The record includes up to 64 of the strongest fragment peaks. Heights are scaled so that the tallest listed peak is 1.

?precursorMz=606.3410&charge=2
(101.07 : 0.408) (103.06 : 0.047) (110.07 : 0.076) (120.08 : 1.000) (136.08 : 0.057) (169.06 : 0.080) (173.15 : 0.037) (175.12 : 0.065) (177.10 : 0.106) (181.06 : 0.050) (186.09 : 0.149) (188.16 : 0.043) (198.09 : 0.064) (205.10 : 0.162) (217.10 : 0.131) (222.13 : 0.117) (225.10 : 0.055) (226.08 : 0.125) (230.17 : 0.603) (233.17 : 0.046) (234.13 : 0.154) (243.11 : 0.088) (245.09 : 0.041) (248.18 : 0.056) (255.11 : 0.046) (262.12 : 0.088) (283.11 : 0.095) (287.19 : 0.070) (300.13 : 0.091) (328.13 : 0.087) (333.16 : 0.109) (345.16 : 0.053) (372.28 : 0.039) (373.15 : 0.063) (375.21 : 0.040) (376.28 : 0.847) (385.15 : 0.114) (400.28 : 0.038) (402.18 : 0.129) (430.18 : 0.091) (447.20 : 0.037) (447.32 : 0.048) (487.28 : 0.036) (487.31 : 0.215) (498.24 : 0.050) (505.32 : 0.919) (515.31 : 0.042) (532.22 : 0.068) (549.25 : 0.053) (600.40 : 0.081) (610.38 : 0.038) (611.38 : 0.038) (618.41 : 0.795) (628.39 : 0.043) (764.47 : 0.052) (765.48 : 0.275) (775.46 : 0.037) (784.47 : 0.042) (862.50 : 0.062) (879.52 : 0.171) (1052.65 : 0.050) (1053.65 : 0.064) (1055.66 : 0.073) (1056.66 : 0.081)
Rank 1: FGQNFLEK[TMT6plex]
Probability correct: 0.99
Elemental formula: C54[13C]4H87N12[15N]O15; Calculated mass: 1210.6549 Da; Explained intensity: 71%; Bonds covered: 6 of 7; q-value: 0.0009; Source protein: Sarcalumenin (Srl, Q7TQ48); Observed mass: 1210.667 Da; Residues whose order the peaks leave open: F1-G2
Peak assignments: 101.07 Imm-Q, 120.08 Imm-F, 177.10 a(2), 186.09 internal-GQ, 205.10 b(2), 230.17 tag ion, 234.13 internal-NF-CO, 243.11 internal-QN, 262.12 internal-NF, 300.13 internal-GQN, 333.16 b(3), 375.21 internal-NFL, 376.28 y(1), 430.18 b(4)-NH3, 447.20 b(4), 487.31 y(2)-H2O, 505.32 y(2), 600.40 y(3)-H2O, 618.41 y(3), 765.48 y(4), 862.50 y(5)-NH3, 879.52 y(5)

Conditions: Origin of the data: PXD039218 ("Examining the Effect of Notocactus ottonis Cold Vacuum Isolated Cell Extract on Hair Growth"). Sample conditions: organism: Mus musculus; material: skin; treatment: vehicle (propylene glycol, ethanol, water); time: 1 week; fraction: 4. The digest was prepared with trypsin. Tandem mass spectra were obtained on Q Exactive by means of HCD fragmentation.